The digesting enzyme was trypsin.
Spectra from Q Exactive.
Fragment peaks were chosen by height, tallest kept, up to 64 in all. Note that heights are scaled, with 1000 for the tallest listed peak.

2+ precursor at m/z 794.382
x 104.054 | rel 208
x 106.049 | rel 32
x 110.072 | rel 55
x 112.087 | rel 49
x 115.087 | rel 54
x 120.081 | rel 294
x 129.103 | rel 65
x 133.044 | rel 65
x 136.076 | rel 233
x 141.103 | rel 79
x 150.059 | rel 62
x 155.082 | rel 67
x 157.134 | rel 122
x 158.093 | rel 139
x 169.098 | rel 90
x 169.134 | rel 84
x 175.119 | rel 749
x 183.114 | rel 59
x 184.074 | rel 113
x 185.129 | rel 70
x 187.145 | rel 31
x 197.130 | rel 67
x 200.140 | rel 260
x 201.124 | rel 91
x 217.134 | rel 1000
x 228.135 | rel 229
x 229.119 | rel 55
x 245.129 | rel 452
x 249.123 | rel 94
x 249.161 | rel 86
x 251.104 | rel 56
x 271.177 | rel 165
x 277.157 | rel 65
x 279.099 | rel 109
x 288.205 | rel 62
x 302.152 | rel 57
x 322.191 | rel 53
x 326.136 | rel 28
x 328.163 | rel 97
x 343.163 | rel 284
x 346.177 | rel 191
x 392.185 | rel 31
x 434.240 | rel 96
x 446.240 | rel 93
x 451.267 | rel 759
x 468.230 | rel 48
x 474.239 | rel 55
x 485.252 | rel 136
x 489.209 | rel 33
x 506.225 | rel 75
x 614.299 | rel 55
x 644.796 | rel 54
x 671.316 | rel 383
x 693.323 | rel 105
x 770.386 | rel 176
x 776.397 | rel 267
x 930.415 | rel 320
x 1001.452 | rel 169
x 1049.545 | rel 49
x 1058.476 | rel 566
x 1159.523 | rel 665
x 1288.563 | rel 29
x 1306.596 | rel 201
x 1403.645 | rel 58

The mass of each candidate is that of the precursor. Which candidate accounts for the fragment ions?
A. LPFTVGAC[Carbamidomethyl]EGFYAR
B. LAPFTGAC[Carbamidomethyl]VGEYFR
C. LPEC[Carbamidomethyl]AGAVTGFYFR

The answer is LAPFTGAC[Carbamidomethyl]VGEYFR, option B.

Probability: 99%
Ions assigned: immonium R-NH3 = 112.09, immonium F = 120.08, immonium C(cam) = 133.04, immonium Y = 136.08, internal AP-CO = 141.10, a2 = 157.13, y1-NH3 = 158.09, internal AP = 169.10, y1 = 175.12, b2 = 185.13, internal PF-CO = 217.13, internal PF = 245.13, internal FT = 249.12, y2 = 322.19, internal PFT = 346.18, y3-NH3 = 468.23, internal PFTGA = 474.24, y3 = 485.25, y4 = 614.30, y11-H2O²⁺ = 644.80, y5 = 671.32, y12-H2O²⁺ = 693.32, y6 = 770.39, y7 = 930.42, y8 = 1001.45, y9 = 1058.48, y10 = 1159.52, y11 = 1306.60, y12 = 1403.65